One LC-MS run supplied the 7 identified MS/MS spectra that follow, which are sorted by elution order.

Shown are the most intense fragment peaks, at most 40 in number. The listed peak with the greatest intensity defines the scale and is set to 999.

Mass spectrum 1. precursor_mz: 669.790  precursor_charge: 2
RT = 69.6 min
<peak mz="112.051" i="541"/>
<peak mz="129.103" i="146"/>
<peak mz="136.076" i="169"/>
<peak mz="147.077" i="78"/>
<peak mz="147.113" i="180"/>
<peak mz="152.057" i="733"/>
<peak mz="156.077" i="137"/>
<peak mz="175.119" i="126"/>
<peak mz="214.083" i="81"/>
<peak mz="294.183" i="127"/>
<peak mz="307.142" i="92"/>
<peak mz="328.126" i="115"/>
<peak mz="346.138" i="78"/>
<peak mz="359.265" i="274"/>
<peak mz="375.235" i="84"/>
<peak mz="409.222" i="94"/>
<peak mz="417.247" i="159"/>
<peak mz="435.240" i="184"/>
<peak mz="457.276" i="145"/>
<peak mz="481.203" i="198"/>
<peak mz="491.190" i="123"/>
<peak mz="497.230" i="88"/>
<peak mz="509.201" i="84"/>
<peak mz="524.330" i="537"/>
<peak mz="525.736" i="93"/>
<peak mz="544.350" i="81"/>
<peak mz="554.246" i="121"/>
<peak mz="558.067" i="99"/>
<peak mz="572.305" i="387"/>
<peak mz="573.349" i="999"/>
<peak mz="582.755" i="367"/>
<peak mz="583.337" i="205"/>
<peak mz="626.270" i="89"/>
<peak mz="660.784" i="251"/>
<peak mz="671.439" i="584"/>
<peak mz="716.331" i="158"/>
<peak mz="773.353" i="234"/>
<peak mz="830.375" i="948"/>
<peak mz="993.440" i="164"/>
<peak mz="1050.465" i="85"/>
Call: SSGGGYGGGSSSGGHK
Chance of being right: 0.99
PTMs: none
Labelled peaks: y1+ = 147.113 | y8+ = 716.331 | y9+ = 773.353 | y10+ = 830.375 | y11+ = 993.440 | y11++ = 497.230 | y12+ = 1050.465 | y12++ = 525.736 | y13++ = 554.246 | y14++ = 582.755 | y15++ = 626.270 | b5+ = 346.138 | b6+ = 509.201 | y1-H2O+ = 129.103 | b3-H2O+ = 214.083 | b5-H2O+ = 328.126 | b6-H2O+ = 491.190 | a2+ = 147.077 | a6+ = 481.203 | precursor-H2O++ = 660.784 | Imm-Y = 136.076

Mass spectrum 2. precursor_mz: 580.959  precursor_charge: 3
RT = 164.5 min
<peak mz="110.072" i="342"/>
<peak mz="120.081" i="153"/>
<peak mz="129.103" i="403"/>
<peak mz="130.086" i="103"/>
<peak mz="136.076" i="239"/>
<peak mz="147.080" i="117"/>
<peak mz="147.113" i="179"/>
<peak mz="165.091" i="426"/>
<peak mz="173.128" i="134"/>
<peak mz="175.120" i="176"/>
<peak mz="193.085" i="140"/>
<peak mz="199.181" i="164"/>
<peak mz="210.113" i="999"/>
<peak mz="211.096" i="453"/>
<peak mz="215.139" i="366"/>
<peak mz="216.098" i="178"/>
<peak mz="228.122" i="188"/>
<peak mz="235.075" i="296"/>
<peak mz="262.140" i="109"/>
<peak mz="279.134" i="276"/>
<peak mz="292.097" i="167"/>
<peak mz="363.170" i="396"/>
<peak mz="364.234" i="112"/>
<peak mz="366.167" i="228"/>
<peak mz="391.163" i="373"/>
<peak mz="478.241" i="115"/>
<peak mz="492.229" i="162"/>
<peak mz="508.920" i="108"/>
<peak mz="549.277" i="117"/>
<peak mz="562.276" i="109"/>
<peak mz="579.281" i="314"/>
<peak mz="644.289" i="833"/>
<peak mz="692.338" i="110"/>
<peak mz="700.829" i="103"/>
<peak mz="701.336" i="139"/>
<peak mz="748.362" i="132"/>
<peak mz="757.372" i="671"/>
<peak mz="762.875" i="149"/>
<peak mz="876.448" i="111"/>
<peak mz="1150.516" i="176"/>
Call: [Carbamyl]-ALILHDDEVTVTEDK
Chance of being right: 0.90
PTMs: carbamylation on the N-terminus
Labelled peaks: y1+ = 147.113 | y2+ = 262.140 | y4+ = 492.229 | y6+ = 692.338 | y10+ = 1150.516 | y11++ = 644.289 | y12++ = 700.829 | y13++ = 757.372 | y1-H2O+ = 129.103 | y1-NH3+ = 130.086 | y13-H2O++ = 748.362 | internal-ILH = 364.234 | Imm-H = 110.072 | y12++ iso1 = 701.336

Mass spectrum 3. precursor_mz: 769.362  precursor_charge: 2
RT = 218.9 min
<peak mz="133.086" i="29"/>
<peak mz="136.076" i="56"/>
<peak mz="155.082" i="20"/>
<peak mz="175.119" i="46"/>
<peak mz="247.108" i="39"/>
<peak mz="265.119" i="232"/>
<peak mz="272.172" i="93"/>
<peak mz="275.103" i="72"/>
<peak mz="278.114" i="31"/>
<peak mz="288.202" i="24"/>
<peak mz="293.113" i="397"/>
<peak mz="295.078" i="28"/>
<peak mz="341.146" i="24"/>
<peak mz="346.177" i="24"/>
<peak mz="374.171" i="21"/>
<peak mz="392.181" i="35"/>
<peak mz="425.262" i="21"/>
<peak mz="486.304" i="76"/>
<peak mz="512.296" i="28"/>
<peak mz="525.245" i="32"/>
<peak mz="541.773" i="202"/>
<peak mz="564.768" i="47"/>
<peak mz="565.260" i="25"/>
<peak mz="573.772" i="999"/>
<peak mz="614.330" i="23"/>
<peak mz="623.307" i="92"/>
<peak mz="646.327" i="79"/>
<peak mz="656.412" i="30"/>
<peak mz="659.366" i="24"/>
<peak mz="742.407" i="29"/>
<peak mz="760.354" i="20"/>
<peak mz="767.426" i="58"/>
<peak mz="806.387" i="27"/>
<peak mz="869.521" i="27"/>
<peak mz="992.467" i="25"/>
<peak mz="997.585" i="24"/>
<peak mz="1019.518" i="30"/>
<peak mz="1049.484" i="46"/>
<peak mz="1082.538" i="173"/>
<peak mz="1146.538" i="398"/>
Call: EYVPGGEM[Oxidation]FSHLR
Chance of being right: 0.99
PTMs: oxidation on M8
Labelled peaks: y1+ = 175.119 | y2+ = 288.202 | y3+ = 425.262 | y4+ = 512.296 | y5+ = 659.366 | y8+ = 992.467 | y9+ = 1049.484 | y9++ = 525.245 | y10+ = 1146.538 | y10++ = 573.772 | y11++ = 623.307 | b2+ = 293.113 | b3+ = 392.181 | y10-CH4SO+ = 1082.538 | y10-CH4SO++ = 541.773 | y10-H2O++ = 564.768 | y10-NH3++ = 565.260 | b2-H2O+ = 275.103 | b3-H2O+ = 374.171 | a2+ = 265.119 | precursor-H2O++ = 760.354 | internal-PG = 155.082 | internal-PGGE = 341.146 | Imm-Y = 136.076

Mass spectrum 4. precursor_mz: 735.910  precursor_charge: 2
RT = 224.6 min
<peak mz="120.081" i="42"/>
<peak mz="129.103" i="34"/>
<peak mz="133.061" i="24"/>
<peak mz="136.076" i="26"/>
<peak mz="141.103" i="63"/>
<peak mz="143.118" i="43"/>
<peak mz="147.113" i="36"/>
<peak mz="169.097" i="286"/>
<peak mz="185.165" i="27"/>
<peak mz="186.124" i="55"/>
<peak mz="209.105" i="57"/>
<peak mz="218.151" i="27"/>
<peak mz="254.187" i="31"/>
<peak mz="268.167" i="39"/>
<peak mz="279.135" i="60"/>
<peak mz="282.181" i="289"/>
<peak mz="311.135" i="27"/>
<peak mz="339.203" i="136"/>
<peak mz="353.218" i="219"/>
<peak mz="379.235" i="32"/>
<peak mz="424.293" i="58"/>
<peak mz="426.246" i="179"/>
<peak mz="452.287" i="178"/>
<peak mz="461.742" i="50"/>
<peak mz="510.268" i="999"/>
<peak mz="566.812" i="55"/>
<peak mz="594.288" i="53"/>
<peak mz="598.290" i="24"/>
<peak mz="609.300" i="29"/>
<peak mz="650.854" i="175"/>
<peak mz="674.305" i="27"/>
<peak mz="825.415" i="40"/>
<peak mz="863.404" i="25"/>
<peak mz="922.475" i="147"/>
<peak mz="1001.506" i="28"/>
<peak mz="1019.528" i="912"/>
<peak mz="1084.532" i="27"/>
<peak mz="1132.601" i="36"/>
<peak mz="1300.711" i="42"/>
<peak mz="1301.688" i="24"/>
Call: AVPALPPGAVGDGPPR
Chance of being right: 0.99
PTMs: none
Labelled peaks: y4+ = 426.246 | y6+ = 598.290 | y9+ = 825.415 | y10+ = 922.475 | y10++ = 461.742 | y11+ = 1019.528 | y11++ = 510.268 | y12++ = 566.812 | y14+ = 1300.711 | y14++ = 650.854 | b3+ = 268.167 | b4+ = 339.203 | b5+ = 452.287 | a2+ = 143.118 | a5+ = 424.293 | internal-PA-CO = 141.103 | internal-PA = 169.097 | internal-PAL = 282.181 | internal-PALP = 379.235

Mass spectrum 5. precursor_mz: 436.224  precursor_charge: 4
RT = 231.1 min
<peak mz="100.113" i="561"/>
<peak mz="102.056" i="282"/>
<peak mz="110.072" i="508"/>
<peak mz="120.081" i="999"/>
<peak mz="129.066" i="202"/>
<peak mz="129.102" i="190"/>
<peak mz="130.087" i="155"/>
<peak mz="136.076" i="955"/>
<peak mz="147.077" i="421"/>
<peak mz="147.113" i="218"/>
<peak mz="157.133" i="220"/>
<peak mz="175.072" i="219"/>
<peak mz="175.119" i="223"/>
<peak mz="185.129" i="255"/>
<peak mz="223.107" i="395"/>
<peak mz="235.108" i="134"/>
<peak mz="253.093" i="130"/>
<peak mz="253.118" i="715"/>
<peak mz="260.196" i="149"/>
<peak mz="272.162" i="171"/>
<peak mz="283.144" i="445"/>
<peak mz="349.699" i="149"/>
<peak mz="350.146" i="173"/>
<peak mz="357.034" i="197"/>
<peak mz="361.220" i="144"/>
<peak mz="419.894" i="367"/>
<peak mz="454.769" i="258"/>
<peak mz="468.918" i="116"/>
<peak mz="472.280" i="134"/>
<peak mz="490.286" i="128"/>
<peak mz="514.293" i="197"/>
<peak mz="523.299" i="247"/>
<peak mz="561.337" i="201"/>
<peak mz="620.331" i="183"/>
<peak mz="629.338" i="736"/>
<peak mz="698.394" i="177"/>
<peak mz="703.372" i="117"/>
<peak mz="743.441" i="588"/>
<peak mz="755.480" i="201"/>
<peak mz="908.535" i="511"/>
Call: SSYFPDHPLHSISVR
Chance of being right: 0.99
PTMs: none
Labelled peaks: y1+ = 175.119 | y3+ = 361.220 | y5+ = 561.337 | y6+ = 698.394 | y6++ = 349.699 | y8+ = 908.535 | y8++ = 454.769 | y9++ = 523.299 | y11++ = 629.338 | y11+++ = 419.894 | y12+++ = 468.918 | b2+ = 175.072 | y9-H2O++ = 514.293 | y11-H2O++ = 620.331 | a2+ = 147.077 | internal-DH = 253.093 | internal-PDH = 350.146 | Imm-H = 110.072 | Imm-F = 120.081 | Imm-Y = 136.076

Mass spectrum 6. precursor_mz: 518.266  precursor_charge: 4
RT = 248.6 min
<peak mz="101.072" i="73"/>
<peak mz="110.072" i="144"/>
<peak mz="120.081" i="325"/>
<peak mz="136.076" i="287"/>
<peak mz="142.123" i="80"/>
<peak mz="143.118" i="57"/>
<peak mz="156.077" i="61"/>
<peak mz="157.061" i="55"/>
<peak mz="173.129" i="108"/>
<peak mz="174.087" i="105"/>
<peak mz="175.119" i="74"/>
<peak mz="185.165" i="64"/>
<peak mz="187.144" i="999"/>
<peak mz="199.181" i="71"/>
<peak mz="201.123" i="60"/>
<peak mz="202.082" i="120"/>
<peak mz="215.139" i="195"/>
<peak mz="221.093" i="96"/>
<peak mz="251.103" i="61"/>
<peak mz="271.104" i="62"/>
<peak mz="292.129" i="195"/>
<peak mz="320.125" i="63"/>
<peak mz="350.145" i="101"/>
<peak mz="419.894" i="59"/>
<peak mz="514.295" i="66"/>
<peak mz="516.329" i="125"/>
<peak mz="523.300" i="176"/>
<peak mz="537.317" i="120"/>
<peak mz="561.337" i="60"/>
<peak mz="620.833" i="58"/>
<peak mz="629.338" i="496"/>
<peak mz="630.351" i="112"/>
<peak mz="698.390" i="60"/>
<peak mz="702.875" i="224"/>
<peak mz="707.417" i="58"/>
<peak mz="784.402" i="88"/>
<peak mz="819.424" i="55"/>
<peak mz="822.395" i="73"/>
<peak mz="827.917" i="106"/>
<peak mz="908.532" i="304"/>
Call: TINSSYFPDHPLHSISVR
Chance of being right: 0.99
PTMs: none
Labelled peaks: y1+ = 175.119 | y5+ = 561.337 | y6+ = 698.390 | y8+ = 908.532 | y9++ = 523.300 | y11++ = 629.338 | y11+++ = 419.894 | y12++ = 702.875 | y13++ = 784.402 | y14++ = 827.917 | b2+ = 215.139 | y9-H2O++ = 514.295 | y11-NH3++ = 620.833 | a2+ = 187.144 | internal-SI-CO = 173.129 | internal-NS-CO = 174.087 | internal-SI = 201.123 | internal-NS = 202.082 | internal-SY = 251.103 | internal-PDH = 350.145 | Imm-H = 110.072 | Imm-F = 120.081 | Imm-Y = 136.076

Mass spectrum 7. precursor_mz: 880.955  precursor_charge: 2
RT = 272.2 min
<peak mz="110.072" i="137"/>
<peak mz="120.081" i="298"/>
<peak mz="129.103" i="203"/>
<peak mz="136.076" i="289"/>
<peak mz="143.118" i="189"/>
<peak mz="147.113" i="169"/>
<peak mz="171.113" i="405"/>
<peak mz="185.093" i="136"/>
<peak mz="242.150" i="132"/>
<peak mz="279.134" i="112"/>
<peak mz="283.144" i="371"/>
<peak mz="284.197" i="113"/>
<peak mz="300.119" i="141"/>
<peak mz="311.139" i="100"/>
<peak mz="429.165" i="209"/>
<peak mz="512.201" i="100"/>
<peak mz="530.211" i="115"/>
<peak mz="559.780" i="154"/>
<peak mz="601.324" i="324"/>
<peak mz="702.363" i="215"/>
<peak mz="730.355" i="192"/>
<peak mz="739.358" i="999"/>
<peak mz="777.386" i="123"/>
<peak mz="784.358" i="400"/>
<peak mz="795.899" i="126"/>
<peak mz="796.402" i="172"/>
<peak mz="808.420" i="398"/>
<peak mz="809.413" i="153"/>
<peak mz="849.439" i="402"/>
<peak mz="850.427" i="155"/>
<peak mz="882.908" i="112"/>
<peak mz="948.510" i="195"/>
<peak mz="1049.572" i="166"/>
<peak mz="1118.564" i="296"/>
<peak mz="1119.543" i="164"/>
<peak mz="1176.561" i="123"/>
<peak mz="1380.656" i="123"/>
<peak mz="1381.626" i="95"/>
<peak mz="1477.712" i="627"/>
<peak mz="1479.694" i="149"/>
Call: AVIPSDETVFTPVEEK
Chance of being right: 0.99
PTMs: none
Labelled peaks: y1+ = 147.113 | y5+ = 601.324 | y6+ = 702.363 | y7+ = 849.439 | y8+ = 948.510 | y12+ = 1380.656 | y13+ = 1477.712 | y13++ = 739.358 | y14++ = 795.899 | b2+ = 171.113 | b3+ = 284.197 | y1-H2O+ = 129.103 | y13-H2O++ = 730.355 | a2+ = 143.118 | internal-PS = 185.093 | internal-PSD = 300.119 | internal-PSDE = 429.165 | internal-PSDET = 530.211 | Imm-F = 120.081 | y14++ iso1 = 796.402

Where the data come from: Species sampled: Homo sapiens. Kinases were enriched with multidrug inhibitor beads from human samples and analysed on a 2 m monolithic silica-C18 column to discover kinase peptides. The runs were used to build a reference spectral library for kinase detection by parallel reaction monitoring. Tandem mass spectra were obtained by HCD.